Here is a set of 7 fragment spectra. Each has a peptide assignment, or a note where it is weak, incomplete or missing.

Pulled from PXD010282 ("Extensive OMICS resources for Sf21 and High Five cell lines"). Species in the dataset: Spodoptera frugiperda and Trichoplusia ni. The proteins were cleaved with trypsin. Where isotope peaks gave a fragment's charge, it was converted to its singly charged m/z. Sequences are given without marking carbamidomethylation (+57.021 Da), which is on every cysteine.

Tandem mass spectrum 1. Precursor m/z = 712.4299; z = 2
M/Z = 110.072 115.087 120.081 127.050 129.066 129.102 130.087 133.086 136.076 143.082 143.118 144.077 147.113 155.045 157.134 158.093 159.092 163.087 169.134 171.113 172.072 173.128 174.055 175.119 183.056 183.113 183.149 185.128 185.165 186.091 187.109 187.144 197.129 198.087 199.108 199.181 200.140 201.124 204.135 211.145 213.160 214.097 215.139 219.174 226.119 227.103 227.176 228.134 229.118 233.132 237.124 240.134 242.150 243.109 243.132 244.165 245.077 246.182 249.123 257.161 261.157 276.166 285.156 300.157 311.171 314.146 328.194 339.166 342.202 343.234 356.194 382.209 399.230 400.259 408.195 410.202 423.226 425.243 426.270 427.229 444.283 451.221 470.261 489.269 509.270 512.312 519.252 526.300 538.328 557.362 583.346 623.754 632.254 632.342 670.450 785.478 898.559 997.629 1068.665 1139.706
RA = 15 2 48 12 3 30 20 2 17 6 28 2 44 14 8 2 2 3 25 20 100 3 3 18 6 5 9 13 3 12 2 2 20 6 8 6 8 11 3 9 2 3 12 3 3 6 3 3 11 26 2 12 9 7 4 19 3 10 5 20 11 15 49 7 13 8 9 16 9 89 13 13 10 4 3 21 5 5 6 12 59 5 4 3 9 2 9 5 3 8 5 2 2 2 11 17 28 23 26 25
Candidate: GNIAAVLDLLTPVK (99%)
Chemical formula: C65H114N16O19
Interpreted peaks: 147.11 is y1, 246.18 is y2, 343.23 is y3, 444.28 is y4, 557.36 is y5, 670.45 is y6, 785.48 is y7, 898.56 is y8, 997.63 is y9, 1068.67 is y10, 1139.71 is y11, 172.07 is b2, 285.16 is b3, 356.19 is b4, 427.23 is b5, 526.30 is b6, 129.10 is y1-H2O, 130.09 is y1-NH3, 426.27 is y4-H2O, 155.05 is b2-NH3, 339.17 is b4-NH3, 410.20 is b5-NH3, 509.27 is b6-NH3, 144.08 is a2, 257.16 is a3, 115.09 is int(AA-CO), 143.08 is int(AA), 143.12 is int(AV-CO), 157.13 is int(IA-CO), 169.13 is int(PV-CO), 171.11 is int(AV), 185.13 is int(IA), 185.17 is int(VL-CO), 187.14 is int(LT-CO), 197.13 is int(PV), 199.11 is int(TP), 199.18 is int(LL-CO), 200.14 is int(NI-CO), 201.12 is int(LD-CO), 213.16 is int(VL), 215.14 is int(LT), 227.18 is int(LL), 228.13 is int(NI), 229.12 is int(LD), 242.15 is int(AAV), 342.20 is int(LDL)

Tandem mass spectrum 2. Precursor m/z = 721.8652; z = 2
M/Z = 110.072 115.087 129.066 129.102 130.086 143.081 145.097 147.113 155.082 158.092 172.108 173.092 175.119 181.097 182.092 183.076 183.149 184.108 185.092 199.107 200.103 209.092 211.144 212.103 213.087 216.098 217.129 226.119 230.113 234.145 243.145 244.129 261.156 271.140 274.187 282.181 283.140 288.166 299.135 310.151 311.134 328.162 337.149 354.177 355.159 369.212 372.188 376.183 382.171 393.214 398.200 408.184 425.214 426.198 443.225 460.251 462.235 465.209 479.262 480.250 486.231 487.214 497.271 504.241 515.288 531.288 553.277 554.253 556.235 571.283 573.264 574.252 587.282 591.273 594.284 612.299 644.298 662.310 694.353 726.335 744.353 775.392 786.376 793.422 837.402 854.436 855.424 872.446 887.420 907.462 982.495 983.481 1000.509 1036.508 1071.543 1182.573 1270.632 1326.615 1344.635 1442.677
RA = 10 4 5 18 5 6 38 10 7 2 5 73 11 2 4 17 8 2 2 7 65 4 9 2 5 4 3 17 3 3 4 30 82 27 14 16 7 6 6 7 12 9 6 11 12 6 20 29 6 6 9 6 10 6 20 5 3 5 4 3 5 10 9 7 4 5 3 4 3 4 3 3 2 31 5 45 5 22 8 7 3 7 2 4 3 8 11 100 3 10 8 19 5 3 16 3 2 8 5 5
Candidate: TAAQAQPLASQN[Deamidated]NK (98%)
Chemical formula: C59H99N19O23
Interpreted peaks: 147.11 is y1, 261.16 is y2, 376.18 is y3, 504.24 is y4, 591.27 is y5, 662.31 is y6, 775.39 is y7, 872.45 is y8, 1000.51 is y9, 1071.54 is y10, 1270.63 is y12, 173.09 is b2, 244.13 is b3, 372.19 is b4, 443.23 is b5, 571.28 is b6, 1182.57 is b12, 129.10 is y1-H2O, 130.09 is y1-NH3, 243.15 is y2-H2O, 486.23 is y4-H2O, 487.21 is y4-NH3, 573.26 is y5-H2O, 574.25 is y5-NH3, 644.30 is y6-H2O, 854.44 is y8-H2O, 855.42 is y8-NH3, 982.50 is y9-H2O, 983.48 is y9-NH3, 155.08 is b2-H2O, 226.12 is b3-H2O, 354.18 is b4-H2O, 355.16 is b4-NH3, 425.21 is b5-H2O, 426.20 is b5-NH3, 553.28 is b6-H2O, 554.25 is b6-NH3, 145.10 is a2, 115.09 is int(AA-CO), 143.08 is int(AA), 172.11 is int(AQ-CO), 183.15 is int(PL-CO), 200.10 is int(AQ), 211.14 is int(PL), 216.10 is int(SQ), 271.14 is int(AAQ), 282.18 is int(PLA), 328.16 is int(QAQ), 369.21 is int(PLAS), 497.27 is int(PLASQ), 612.30 is int(PLASQN[Deamidated])

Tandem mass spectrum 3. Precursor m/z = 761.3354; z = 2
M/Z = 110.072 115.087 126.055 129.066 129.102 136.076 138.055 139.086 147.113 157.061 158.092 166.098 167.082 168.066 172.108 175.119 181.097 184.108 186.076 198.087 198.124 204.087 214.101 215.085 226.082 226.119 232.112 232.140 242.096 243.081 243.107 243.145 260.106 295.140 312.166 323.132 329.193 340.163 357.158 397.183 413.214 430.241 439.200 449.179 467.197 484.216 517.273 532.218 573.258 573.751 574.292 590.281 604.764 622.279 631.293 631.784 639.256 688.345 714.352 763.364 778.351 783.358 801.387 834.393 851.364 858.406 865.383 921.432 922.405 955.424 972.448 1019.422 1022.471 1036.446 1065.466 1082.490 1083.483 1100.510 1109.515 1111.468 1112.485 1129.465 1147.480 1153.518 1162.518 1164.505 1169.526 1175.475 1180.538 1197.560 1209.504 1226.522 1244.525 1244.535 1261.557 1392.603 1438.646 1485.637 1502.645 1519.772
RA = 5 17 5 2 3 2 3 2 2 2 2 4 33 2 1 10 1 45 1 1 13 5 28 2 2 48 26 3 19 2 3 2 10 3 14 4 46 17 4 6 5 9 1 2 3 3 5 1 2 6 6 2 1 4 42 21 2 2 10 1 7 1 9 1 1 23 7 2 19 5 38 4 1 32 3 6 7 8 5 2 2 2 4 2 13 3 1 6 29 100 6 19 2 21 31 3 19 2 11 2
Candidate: QMPQNGSM[Oxidation]GGSTPGR at M+1 (99%)
Chemical formula: C58H97N21O23S2
Interpreted peaks: 175.12 is y1, 232.14 is y2, 329.19 is y3, 430.24 is y4, 517.27 is y5, 574.29 is y6, 778.35 is y8, 865.38 is y9, 922.41 is y10, 1036.45 is y11, 1164.51 is y12, 1261.56 is y13, 1392.60 is y14, 260.11 is b2, 357.16 is b3, 158.09 is y1-NH3, 312.17 is y3-NH3, 413.21 is y4-NH3, 714.35 is y8-CH4SO, 801.39 is y9-CH4SO, 858.41 is y10-CH4SO, 972.45 is y11-CH4SO, 1019.42 is y11-NH3, 1100.51 is y12-CH4SO, 1147.48 is y12-NH3, 573.75 is y12-H2O^2, 1197.56 is y13-CH4SO, 1244.54 is y13-NH3, 622.28 is y13-H2O^2, 242.10 is b2-H2O, 243.08 is b2-NH3, 639.26 is b6-NH3, 232.11 is a2, 340.16 is int(PQN), 397.18 is int(PQNG), 484.22 is int(PQNGS)

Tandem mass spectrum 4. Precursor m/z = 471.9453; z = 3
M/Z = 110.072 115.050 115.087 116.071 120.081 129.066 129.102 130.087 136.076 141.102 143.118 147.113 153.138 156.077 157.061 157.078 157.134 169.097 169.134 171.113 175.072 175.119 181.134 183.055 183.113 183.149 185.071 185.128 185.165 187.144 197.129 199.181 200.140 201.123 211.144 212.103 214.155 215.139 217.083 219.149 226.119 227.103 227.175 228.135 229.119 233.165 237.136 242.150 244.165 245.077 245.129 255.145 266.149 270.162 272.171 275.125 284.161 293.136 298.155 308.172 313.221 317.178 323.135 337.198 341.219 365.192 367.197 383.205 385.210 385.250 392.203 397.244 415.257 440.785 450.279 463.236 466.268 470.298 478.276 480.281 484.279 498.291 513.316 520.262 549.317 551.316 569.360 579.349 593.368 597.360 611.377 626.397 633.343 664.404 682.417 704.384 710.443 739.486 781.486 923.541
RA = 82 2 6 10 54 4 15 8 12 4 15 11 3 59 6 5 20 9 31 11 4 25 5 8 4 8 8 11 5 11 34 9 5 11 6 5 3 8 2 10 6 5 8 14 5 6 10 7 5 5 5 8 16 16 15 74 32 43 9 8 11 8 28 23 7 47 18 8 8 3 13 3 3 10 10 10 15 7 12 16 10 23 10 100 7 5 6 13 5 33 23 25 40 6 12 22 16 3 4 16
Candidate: VPVSTLLALGAVHH (98%)
Chemical formula: C65H108N18O17
Interpreted peaks: 156.08 is y1, 293.14 is y2, 392.20 is y3, 463.24 is y4, 520.26 is y5, 633.34 is y6, 317.18 is y6^2, 704.38 is y7, 197.13 is b2, 484.28 is b5, 597.36 is b6, 710.44 is b7, 781.49 is b8, 275.13 is y2-H2O, 579.35 is b6-H2O, 169.13 is a2, 466.27 is parent-NH3^3, 228.14 is int(GAV), 242.15 is int(ALG), 266.15 is int(PVS-H2O), 284.16 is int(PVS), 308.17 is int(AVH), 341.22 is int(LGAV), 365.19 is int(GAVH), 385.21 is int(PVST), 415.26 is int(STLL), 498.29 is int(PVSTL), 611.38 is int(PVSTLL), 110.07 is H immonium

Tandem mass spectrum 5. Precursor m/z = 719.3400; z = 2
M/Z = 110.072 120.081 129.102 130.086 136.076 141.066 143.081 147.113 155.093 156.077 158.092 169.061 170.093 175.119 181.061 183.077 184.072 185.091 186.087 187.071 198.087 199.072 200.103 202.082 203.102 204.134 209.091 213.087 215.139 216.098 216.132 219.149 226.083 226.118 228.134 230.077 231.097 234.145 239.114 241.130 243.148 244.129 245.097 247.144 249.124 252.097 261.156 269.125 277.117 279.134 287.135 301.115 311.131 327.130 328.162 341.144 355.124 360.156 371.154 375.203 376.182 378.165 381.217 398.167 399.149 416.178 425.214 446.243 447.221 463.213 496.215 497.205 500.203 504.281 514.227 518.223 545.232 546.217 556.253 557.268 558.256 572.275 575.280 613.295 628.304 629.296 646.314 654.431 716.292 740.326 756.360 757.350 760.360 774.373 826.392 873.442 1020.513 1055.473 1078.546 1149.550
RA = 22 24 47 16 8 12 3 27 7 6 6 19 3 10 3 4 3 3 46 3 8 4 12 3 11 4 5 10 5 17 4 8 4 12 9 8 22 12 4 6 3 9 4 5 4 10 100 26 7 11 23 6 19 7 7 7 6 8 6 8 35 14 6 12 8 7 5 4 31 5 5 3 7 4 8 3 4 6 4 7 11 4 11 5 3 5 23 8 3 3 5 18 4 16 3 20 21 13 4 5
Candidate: NDQSDRPLEFSK at M+2 (45%) or other (55%)
Interpreted peaks: 147.11 is y1, 234.15 is y2, 381.22 is y3, 1078.55 is y9, 230.08 is b2, 716.29 is b6, 1055.47 is b9, 129.10 is y1-H2O, 130.09 is y1-NH3, 216.13 is y2-H2O, 398.17 is b7-H2O^2, 202.08 is a2, 120.08 is F immonium

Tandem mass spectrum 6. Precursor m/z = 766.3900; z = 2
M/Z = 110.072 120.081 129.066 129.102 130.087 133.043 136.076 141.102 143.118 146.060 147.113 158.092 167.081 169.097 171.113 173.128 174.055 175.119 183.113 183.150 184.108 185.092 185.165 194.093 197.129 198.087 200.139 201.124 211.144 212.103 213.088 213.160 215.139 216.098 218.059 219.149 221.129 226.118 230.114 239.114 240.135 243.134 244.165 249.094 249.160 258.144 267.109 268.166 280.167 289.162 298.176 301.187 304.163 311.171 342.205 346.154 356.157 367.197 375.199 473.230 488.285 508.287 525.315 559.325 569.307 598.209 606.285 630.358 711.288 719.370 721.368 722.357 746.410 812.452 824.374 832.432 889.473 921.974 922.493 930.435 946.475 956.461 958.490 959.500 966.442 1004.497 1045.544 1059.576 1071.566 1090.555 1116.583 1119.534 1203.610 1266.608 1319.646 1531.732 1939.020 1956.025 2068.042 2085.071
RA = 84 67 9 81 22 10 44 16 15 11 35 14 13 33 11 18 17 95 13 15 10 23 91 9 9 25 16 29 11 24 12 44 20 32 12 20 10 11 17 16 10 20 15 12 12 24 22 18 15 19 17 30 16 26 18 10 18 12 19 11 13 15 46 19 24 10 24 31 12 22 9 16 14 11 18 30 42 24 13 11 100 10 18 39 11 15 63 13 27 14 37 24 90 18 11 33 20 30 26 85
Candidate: QTVMTSATWPPGVR at M+1 (80%) or other (20%)
Interpreted peaks: 175.12 is y1, 525.32 is y5, 1071.57 is y10, 230.11 is b2, 158.09 is y1-NH3, 508.29 is y5-NH3, 212.10 is b2-H2O, 213.09 is b2-NH3, 311.17 is b3-H2O, 301.19 is a3

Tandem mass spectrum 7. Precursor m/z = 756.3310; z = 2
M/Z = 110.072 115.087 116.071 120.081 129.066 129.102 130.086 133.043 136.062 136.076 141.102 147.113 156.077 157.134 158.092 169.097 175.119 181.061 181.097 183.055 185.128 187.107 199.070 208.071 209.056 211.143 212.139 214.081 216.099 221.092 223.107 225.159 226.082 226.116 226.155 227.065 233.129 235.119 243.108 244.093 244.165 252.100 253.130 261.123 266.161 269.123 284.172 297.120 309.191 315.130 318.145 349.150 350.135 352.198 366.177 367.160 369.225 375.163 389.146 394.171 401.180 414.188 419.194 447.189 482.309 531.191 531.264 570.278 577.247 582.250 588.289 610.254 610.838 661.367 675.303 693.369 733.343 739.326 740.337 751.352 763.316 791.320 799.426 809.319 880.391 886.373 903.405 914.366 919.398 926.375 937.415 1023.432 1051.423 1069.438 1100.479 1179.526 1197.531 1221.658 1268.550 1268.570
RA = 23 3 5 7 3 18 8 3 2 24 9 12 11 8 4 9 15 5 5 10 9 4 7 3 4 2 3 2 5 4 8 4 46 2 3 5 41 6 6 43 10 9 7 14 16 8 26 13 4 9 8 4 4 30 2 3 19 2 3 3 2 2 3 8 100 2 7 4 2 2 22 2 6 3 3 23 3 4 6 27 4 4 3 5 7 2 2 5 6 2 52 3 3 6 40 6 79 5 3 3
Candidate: ENAPYGEYGGW[Trp->Kynurenin]HK (90%)
Chemical formula: C68H90N18O22
Interpreted peaks: 147.11 is y1, 284.17 is y2, 531.26 is y4, 588.29 is y5, 751.35 is y6, 880.39 is y7, 937.42 is y8, 1100.48 is y9, 1197.53 is y10, 1268.57 is y11, 244.09 is b2, 315.13 is b3, 129.10 is y1-H2O, 130.09 is y1-NH3, 266.16 is y2-H2O, 919.40 is y8-H2O, 1179.53 is y10-H2O, 226.08 is b2-H2O, 227.07 is b2-NH3, 297.12 is b3-H2O, 394.17 is b4-H2O, 216.10 is a2, 141.10 is int(AP-CO), 169.10 is int(AP), 221.09 is int(YG), 233.13 is int(PY-CO), 261.12 is int(PY), 318.15 is int(PYG), 350.14 is int(YGE), 447.19 is int(PYGE), 610.25 is int(PYGEY), 110.07 is H immonium, 136.08 is Y immonium